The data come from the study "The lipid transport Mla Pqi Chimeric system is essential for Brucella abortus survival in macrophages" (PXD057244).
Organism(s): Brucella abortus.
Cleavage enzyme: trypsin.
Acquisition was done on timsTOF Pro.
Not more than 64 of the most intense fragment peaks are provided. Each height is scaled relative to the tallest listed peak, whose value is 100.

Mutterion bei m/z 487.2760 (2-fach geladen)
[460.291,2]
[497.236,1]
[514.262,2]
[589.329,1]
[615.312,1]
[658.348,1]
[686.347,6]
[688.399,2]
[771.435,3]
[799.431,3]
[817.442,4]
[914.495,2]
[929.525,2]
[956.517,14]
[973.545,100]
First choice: REVETALR (confident, 99%)
Chemical formula: C40H72N14O14; Explained intensity: 88%; Bond coverage: 7 of 7; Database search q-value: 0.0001; Source protein: Accessory factor UbiK family protein (BruAb1_1516, Q57BZ0); Location: 28-35; Order taken from the database: none
Interpreted peaks: 460.29 y4 | 589.33 y5 | 688.40 y6 | 817.44 y7 | 514.26 b4 | 615.31 b5 | 686.35 b6 | 799.43 b7 | 497.24 b4-NH3 | 658.35 a6 | 771.44 a7 | 973.55 precursor